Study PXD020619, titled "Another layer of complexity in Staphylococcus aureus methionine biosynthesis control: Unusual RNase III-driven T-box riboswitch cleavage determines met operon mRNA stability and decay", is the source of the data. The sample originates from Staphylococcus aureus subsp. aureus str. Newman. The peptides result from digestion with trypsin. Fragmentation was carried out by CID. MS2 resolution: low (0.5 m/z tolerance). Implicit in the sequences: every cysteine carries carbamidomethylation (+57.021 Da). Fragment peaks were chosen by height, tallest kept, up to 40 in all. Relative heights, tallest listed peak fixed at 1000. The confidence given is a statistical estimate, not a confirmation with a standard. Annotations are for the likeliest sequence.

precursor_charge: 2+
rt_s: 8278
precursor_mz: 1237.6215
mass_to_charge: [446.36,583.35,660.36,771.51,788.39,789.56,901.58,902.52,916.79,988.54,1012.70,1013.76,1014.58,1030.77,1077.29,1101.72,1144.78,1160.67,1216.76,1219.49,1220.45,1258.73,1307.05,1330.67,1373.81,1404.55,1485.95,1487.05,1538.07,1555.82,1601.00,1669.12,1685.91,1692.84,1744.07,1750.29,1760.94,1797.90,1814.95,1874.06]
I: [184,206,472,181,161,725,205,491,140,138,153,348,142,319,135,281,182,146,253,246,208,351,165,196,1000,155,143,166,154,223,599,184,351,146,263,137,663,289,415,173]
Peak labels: 446.36 -> y3 +QYK(+8.01), 660.36 -> y5 +TL, 789.56 -> y6 +E, 902.52 -> y7 +I, 1030.77 -> y8 +Q, 1144.78 -> y9 +N, 1258.73 -> y10 +N, 1373.81 -> y11 +D, 1487.05 -> y12 +L, 1601.00 -> y13 +N, 1760.94 -> y14 +C, 1874.06 -> y15 +I, 988.54 -> b9, 1101.72 -> b10 +L, 1216.76 -> b11 +D, 1330.67 -> b12 +N, 1685.91 -> b15 +NQI, 1814.95 -> b16 +E, 771.51 -> y6-H2O, 1012.70 -> y8-H2O, 583.35 -> b6-H2O, 1555.82 -> b14-NH3, 1797.90 -> b16-NH3
Possible identities: {"SLLSEAICNLDNNQIETLQYK(+8.01)": 0.99}
PTMs: a heavy SILAC label on K21 | Molecular formula: C99[13C]6H172N26[15N]2O38S | Explained intensity: 72% | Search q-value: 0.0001 | Protein match: Glutamyl-aminopeptidase (NWMN_1638, A0A0H3KH34) | Location: 338-358 | Organism: Staphylococcus aureus